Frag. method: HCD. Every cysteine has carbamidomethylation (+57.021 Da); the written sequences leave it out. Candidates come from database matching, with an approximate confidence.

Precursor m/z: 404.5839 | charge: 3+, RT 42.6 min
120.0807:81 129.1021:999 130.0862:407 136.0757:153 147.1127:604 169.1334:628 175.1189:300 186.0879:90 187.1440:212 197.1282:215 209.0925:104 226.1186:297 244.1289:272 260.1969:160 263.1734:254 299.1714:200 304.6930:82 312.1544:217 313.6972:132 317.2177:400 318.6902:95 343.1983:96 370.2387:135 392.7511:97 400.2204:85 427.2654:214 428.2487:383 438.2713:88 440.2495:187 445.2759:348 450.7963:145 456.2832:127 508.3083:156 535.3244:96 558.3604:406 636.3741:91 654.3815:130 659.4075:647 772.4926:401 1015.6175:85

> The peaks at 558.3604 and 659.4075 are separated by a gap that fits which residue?
The spacing of 101.0471 matches threonine (T), whose residue mass is 101.0477.

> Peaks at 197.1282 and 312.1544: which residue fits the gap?
The residue mass of aspartate (D) is 115.0269, which matches the gap of 115.0262.

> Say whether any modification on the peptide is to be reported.
No modification to report.

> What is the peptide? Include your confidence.
PVDKLTIQGLK
Confidence: near certain

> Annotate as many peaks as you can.
147.1127 [y1]; 260.1969 [y2]; 317.2177 [y3]; 445.2759 [y4]; 558.3604 [y5]; 659.4075 [y6]; 772.4926 [y7]; 450.7963 [y8++]; 1015.6175 [y9]; 508.3083 [y9++]; 197.1282 [b2]; 312.1544 [b3]; 440.2495 [b4]; 654.3815 [b6]; 129.1021 [y1-H2O]; 130.0862 [y1-NH3]; 427.2654 [y4-H2O]; 428.2487 [y4-NH3]; 535.3244 [b5-H2O]; 636.3741 [b6-H2O]; 318.6902 [b6-H2O++]; 169.1334 [a2]; 186.0879 [int(QG)]; 244.1289 [int(DK)]; 299.1714 [int(IQG)]; 343.1983 [int(VDK)]; 400.2204 [int(TIQG)]; 456.2832 [int(VDKL)]

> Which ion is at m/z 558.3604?
Ion: y5. m/z: 558.3604. Corresponds to the last 5 residues (IQGLK), charge 1+.